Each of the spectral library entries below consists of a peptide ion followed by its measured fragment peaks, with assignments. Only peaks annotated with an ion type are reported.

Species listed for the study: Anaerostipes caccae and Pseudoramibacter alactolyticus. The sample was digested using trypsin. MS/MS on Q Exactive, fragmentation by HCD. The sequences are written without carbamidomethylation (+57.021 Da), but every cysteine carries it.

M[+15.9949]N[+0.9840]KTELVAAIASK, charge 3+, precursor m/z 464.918
```text
102.055 ... 13 "immonium E"
104.053 ... 7 "immonium M"
129.103 ... 37 "y1-H2O"
130.087 ... 18 "y1-NH3"
147.113 ... 22 "y1"
201.124 ... 100 "y4-NH3 2+"
216.134 ... 5 "y2-H2O"
234.145 ... 24 "y2"
256.165 ... 11 "int(AAI)"
305.184 ... 15 "y3"
418.265 ... 11 "y4"
489.300 ... 12 "y5"
560.342 ... 28 "y6"
621.254 ... 11 "b5"
659.407 ... 7 "y7"
734.338 ... 16 "b6"
```
Probability correct: 95%